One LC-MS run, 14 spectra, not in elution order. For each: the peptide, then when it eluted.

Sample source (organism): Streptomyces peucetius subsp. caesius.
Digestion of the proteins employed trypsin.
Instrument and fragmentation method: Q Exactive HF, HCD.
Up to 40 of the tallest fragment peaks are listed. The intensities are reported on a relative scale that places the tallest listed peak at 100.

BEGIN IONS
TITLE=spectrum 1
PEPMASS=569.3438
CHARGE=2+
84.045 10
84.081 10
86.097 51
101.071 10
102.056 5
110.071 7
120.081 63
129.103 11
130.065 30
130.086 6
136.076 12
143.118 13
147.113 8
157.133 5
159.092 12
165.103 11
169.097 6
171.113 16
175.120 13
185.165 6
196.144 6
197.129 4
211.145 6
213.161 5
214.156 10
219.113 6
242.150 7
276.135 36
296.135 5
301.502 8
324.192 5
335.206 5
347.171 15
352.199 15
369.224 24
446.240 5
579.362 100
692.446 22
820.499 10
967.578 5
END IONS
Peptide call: VAFQLPLPPR (confidence 0.99)
Annotation:
84.045  immonium Q-17
86.097  immonium L/I
101.071  immonium Q
120.081  immonium F
143.118  a2
171.113  b2
175.120  y1
211.145  internal LP
214.156  internal QL-28
219.113  internal AF
242.150  internal QL
276.135  internal FQ
347.171  internal AFQ
352.199  y3-17
369.224  y3
446.240  b4
579.362  y5
692.446  y6
820.499  y7
967.578  y8
Elution time: 55.7 minutes

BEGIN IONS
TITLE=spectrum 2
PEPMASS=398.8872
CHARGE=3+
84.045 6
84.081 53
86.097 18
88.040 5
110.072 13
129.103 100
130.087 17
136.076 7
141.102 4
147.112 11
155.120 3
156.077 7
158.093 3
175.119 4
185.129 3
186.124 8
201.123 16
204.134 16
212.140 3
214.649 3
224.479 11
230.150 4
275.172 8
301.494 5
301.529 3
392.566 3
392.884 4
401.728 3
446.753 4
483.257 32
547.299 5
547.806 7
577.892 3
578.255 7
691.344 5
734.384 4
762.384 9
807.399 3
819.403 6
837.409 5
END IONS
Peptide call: TKYREEIAGK (confidence 0.99)
Annotation:
84.045  immonium E-18
84.081  immonium K-17
86.097  immonium L/I
129.103  y1-18
130.087  y1-17
136.076  immonium Y
147.112  y1
186.124  y2-18
204.134  y2
212.140  b2-18
230.150  b2
275.172  y3
392.884  p-18^3
401.728  y7^2
483.257  y8^2
547.299  y9^2
547.806  y9^2 13C
578.255  internal YREE
807.399  b6
Elution time: 17.7 minutes

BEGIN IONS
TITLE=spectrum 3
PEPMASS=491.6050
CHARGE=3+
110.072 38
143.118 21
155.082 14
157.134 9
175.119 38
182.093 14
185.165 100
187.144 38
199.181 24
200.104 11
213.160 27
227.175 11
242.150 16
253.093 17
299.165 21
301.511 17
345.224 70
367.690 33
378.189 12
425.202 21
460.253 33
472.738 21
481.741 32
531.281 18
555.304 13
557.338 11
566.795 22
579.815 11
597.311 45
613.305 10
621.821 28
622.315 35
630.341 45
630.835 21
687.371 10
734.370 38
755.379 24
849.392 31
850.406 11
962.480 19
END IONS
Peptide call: VLQAVLDHHDGLR (confidence 0.99)
Annotation:
110.072  immonium H
175.119  y1
185.165  a2
200.104  internal QA
213.160  b2
242.150  internal LQ
253.093  internal DH
345.224  y3
367.690  y6^2
425.202  y7^2
460.253  y4
472.738  y8-18^2
481.741  y8^2
531.281  y9^2
566.795  y10^2
597.311  y5
621.821  y11-18^2
622.315  y11-17^2
630.835  y11^2
687.371  y12^2
734.370  y6
849.392  y7
962.480  y8
Elution time: 32.9 minutes

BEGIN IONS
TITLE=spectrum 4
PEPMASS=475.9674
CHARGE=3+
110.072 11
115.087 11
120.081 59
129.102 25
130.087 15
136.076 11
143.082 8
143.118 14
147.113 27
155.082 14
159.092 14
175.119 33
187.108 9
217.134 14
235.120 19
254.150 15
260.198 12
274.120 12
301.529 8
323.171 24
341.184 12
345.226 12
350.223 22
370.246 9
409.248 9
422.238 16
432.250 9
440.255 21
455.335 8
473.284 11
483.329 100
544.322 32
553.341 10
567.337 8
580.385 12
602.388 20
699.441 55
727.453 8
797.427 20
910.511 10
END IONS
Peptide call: KAIGLPFPGVSVIK (confidence 0.99)
Annotation:
120.081  immonium F
129.102  y1-18
130.087  y1-17
147.113  y1
155.082  internal PG
187.108  internal VS
254.150  internal PGV
260.198  y2
341.184  internal PGVS
350.223  y7^2
370.246  b4
455.335  a5
483.329  b5
580.385  b6
602.388  y6
699.441  y7
727.453  b7
Elution time: 55.1 minutes

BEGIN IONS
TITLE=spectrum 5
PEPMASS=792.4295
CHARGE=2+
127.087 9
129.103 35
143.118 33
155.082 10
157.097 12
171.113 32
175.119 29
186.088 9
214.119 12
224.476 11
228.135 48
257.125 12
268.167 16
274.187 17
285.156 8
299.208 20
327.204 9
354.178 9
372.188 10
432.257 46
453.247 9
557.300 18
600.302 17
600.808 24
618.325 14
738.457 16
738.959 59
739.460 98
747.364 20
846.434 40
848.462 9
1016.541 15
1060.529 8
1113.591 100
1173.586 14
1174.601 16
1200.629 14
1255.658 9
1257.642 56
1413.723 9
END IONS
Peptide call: AVGVGSPGIVEADGTVR (confidence 0.90)
Annotation:
127.087  internal PG-28
129.103  internal VG-28
143.118  a2
155.082  internal PG
157.097  internal VG
171.113  b2
175.119  y1
214.119  internal GVG
228.135  b3
268.167  internal PGI
274.187  y2
299.208  a4
327.204  b4
432.257  y4
453.247  b6-18
557.300  y11^2
618.325  y6
747.364  y7
846.434  y8
1016.541  y10
1113.591  y11
1200.629  y12
1257.642  y13
1413.723  y15
Elution time: 38.1 minutes

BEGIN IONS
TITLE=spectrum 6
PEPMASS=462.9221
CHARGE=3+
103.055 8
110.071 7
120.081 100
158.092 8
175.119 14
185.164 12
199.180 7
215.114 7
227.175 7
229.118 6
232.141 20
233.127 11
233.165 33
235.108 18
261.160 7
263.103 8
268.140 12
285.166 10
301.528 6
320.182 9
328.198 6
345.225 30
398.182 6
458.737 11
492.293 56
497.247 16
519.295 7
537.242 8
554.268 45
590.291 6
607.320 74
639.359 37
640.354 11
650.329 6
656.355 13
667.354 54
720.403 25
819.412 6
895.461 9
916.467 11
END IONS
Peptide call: QRPDGLLDFLGR (confidence 0.99)
Annotation:
120.081  immonium F
158.092  y1-17
175.119  y1
199.180  internal LL-28
215.114  y2-17
227.175  internal LL
229.118  internal LD
232.141  y2
233.165  internal FL-28
235.108  internal DF-28
261.160  internal FL
263.103  internal DF
268.140  b2-17
285.166  b2
328.198  y3-17
345.225  y3
492.293  y4
497.247  b4
537.242  b5-17
554.268  b5
590.291  y5-17
607.320  y5
639.359  a6
650.329  b6-17
667.354  b6
720.403  y6
895.461  b8
Elution time: 56.7 minutes

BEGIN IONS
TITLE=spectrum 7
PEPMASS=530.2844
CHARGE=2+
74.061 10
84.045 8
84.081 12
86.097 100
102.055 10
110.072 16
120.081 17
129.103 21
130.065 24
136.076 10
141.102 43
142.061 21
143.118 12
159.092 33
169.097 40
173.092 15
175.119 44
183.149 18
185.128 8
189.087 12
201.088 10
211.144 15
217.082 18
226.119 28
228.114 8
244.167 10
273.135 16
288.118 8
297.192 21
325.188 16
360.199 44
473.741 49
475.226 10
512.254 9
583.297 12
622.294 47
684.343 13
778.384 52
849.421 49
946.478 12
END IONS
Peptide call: IPAGVFDGQR (confidence 0.99)
Annotation:
84.045  immonium Q-17
86.097  immonium L/I
120.081  immonium F
141.102  internal PA-28
169.097  internal PA
175.119  y1
183.149  a2
211.144  b2
226.119  internal PAG
325.188  internal PAGV
360.199  y3
473.741  y9^2
475.226  y4
622.294  y5
778.384  y7
849.421  y8
946.478  y9
Elution time: 34.7 minutes

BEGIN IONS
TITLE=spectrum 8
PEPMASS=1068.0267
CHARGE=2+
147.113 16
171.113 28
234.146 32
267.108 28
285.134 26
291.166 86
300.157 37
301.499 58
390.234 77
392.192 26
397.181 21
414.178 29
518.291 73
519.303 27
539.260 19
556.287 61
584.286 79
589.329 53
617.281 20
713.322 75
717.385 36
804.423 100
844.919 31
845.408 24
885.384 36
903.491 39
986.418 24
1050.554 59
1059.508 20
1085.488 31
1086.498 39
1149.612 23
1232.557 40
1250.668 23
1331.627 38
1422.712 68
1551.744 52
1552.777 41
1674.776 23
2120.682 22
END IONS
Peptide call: VAEFHEGDTVFVSGAAGAVGSK (confidence 0.99)
Annotation:
147.113  y1
171.113  b2
234.146  y2
267.108  internal HE
285.134  internal FH
291.166  y3
300.157  b3
390.234  y4
414.178  internal EFH
518.291  y6
556.287  a5
584.286  b5
589.329  y7
713.322  b6
717.385  y9
804.423  y10
844.919  y18^2
885.384  b8
903.491  y11
986.418  b9
1050.554  y12
1059.508  p-17^2
1085.488  b10
1086.498  b10 13C
1149.612  y13
1232.557  b11
1250.668  y14
1331.627  b12
1422.712  y16
1551.744  y17
1674.776  b17
Elution time: 41.9 minutes

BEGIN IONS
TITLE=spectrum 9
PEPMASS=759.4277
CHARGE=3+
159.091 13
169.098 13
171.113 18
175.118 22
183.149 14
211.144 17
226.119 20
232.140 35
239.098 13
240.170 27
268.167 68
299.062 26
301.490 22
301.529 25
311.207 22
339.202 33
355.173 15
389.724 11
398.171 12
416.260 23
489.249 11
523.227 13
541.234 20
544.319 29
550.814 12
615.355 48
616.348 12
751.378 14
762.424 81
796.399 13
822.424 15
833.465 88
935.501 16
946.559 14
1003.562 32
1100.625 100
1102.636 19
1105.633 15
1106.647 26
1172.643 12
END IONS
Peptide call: GIPLPAWADALAPGIAFAQAIGR (confidence 0.99)
Annotation:
159.091  immonium W
169.098  internal PA
171.113  b2
175.118  y1
183.149  internal IP-28
211.144  internal IP
226.119  internal APG
232.140  y2
240.170  a3
268.167  b3
339.202  internal LAPG
355.173  internal PAW
416.260  y4
544.319  y5
550.814  y11^2
615.355  y6
762.424  y7
833.465  y8
1003.562  y10
1100.625  y11
Elution time: 68.8 minutes

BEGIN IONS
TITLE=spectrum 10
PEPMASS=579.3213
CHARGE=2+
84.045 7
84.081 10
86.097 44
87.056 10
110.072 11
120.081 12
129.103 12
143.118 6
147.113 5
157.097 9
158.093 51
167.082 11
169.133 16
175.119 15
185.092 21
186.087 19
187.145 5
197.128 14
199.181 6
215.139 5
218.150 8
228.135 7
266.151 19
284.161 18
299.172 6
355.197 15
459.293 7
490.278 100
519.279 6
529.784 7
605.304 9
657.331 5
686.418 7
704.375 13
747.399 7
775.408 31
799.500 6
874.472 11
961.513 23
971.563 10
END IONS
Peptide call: VPSVAVDPAFR (confidence 0.99)
Annotation:
120.081  immonium F
157.097  internal PS-28
158.093  y1-17
167.082  internal PS-18
169.133  a2
175.119  y1
185.092  internal PS
197.128  b2
266.151  b3-18
284.161  b3
355.197  internal PSVA
490.278  y4
529.784  y10^2
605.304  y5
704.375  y6
747.399  b8-18
775.408  y7
874.472  y8
961.513  y9
Elution time: 41.8 minutes

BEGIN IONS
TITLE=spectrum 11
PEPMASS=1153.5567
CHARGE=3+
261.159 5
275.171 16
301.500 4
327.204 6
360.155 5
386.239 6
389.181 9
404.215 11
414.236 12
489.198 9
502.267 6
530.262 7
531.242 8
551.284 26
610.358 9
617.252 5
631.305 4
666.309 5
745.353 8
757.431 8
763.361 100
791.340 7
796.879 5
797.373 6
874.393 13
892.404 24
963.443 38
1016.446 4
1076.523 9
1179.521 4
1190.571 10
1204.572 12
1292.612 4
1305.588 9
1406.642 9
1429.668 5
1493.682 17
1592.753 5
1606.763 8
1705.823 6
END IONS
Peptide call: DKGLPVFGETC[+57.0215]PQYLFLSTDNLAEPDFEGAK (confidence 0.99)
Annotation:
261.159  internal LF
275.171  y3
360.155  internal PDF
386.239  a4
389.181  internal PQY
404.215  y4
414.236  b4
489.198  internal EPDF
502.267  internal PQYL
530.262  y10-17^2
551.284  y5
610.358  b6
666.309  y6
745.353  y7-18
757.431  b7
763.361  y7
796.879  b14^2
797.373  b14^2 13C
874.393  y8-18
892.404  y8
963.443  y9
1076.523  y10
1190.571  y11
1204.572  b11
1305.588  y12
1406.642  y13
1429.668  b13
1493.682  y14
1592.753  b14
1606.763  y15
1705.823  b15
Elution time: 65.4 minutes

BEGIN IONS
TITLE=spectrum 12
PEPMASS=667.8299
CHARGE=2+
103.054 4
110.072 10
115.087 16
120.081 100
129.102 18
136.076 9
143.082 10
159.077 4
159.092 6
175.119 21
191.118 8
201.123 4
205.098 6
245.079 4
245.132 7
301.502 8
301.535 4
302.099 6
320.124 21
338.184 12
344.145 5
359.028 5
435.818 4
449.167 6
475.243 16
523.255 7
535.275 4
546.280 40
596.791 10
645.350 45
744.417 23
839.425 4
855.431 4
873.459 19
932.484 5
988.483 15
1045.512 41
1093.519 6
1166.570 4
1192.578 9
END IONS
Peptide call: AAFGDEVVAHYR (confidence 0.99)
Annotation:
110.072  immonium H
115.087  a2
120.081  immonium F
136.076  immonium Y
143.082  b2
175.119  y1
205.098  internal FG
245.079  internal DE
302.099  internal GDE
320.124  internal FGD
338.184  y2
344.145  internal DEV
449.167  internal FGDE
475.243  y3
523.255  y9^2
546.280  y4
596.791  y10^2
645.350  y5
744.417  y6
873.459  y7
988.483  y8
1045.512  y9
1192.578  y10
Elution time: 35.4 minutes

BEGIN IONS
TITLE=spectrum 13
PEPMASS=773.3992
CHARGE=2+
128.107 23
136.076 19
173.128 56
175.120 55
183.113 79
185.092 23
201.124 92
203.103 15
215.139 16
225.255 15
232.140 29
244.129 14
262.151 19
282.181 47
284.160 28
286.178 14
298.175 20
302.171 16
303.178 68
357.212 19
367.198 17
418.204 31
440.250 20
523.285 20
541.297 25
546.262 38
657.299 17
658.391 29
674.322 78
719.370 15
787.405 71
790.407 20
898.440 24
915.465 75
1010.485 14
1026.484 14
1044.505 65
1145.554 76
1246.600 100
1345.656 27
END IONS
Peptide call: VTVTTEQLQQDAGR (confidence 0.99)
Annotation:
173.128  a2
175.120  y1
183.113  b2-18
185.092  internal TT-18
201.124  b2
203.103  internal TT
232.140  y2
282.181  b3-18
284.160  internal TVT-18
302.171  internal TVT
303.178  y3
418.204  y4
546.262  y5
657.299  y6-17
674.322  y6
787.405  y7
898.440  y8-17
915.465  y8
1044.505  y9
1145.554  y10
1246.600  y11
Elution time: 31.2 minutes

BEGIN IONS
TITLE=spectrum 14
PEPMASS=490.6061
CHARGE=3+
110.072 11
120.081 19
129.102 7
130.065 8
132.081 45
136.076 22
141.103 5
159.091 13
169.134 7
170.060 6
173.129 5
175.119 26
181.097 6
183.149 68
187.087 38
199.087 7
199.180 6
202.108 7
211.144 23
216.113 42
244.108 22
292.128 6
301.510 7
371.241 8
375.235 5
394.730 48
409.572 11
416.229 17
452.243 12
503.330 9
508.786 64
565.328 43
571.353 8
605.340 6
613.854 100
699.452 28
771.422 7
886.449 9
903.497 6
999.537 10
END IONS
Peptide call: GWPILDFNRPVR (confidence 0.99)
Annotation:
120.081  immonium F
159.091  immonium W
175.119  y1
183.149  internal PI-28
211.144  internal PI
216.113  a2
244.108  b2
371.241  y3
394.730  y6^2
409.572  y10^3
452.243  y7^2
508.786  y8^2
565.328  y9^2
605.340  y10-17^2
613.854  y10^2
771.422  y6-17
886.449  y7-17
999.537  y8-17
Elution time: 56.1 minutes